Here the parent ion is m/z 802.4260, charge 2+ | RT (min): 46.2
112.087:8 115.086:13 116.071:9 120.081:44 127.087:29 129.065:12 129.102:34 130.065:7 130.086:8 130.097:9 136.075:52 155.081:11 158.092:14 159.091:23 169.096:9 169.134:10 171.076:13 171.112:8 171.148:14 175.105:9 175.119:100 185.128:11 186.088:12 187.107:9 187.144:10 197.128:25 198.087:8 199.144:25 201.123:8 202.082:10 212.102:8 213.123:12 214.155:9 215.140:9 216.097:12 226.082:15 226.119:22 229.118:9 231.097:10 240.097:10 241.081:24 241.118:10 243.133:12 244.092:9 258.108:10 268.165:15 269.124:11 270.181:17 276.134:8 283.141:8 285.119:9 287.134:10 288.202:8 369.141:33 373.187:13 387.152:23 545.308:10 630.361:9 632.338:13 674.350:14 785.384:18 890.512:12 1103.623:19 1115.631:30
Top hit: VSNTSPQFLLENVR - likely, 70%; alternatively another sequence or form - unlikely, 30%
Measured neutral mass: 1602.837 Da
Assignments: 112.087 immonium R-17 | 120.081 immonium F | 158.092 y_1-17 | 169.096 b_2-18 | 175.119 y_1 | 187.107 b_2 | 283.141 b_3-18 | 373.187 int(PQF) | 630.361 y_5 | 890.512 y_7 | 1115.631 y_9

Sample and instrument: Digestion protease: trypsin. These are HCD spectra.